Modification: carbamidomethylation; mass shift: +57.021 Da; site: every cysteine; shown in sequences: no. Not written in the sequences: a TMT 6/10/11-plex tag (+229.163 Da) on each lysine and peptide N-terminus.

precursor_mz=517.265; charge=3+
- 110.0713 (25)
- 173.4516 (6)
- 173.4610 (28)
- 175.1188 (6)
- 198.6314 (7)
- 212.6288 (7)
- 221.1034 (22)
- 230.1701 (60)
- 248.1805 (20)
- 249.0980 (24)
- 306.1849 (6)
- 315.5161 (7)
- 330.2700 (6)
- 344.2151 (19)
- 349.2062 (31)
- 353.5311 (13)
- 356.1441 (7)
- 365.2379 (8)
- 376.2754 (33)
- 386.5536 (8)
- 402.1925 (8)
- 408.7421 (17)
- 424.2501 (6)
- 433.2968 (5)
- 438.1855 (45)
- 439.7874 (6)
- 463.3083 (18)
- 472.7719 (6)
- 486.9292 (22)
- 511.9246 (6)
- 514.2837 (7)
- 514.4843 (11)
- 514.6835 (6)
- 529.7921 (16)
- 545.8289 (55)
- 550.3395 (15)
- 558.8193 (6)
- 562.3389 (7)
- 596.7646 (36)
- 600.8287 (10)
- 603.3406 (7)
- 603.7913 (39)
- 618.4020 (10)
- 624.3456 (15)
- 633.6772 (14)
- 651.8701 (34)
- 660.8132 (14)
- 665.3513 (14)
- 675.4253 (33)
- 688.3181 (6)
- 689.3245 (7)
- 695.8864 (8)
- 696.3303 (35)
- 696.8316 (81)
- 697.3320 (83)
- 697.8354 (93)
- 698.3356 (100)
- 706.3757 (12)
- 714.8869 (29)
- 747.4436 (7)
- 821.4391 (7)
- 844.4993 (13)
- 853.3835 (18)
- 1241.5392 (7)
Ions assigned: 376.2754 [y1], 562.3389 [y3], 675.4253 [y4], 603.7913 [y8^2], 344.2151 [b1], 438.1855 [b5^2], 110.0713 [imm(H)], 230.1701 [tag ion]
Hits:
  NPHCDLGEK with a sodium ion in place of a proton (+21.982 Da) (unlocalised)	probable
Source protein: Ciliary microtubule inner protein 2A (CIMIP2A, Q6J272) | Taxon: Homo sapiens | Precursor neutral mass: 1548.773 Da

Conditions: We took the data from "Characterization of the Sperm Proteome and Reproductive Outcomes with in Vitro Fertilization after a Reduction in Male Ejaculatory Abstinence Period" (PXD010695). The sample is from Homo sapiens. Experimental condition: material: sperm from semen; clinical group: normal. The protein sample was treated with trypsin for digestion. The peptide ions were fragmented by HCD; the mass spectrometer was Orbitrap Fusion.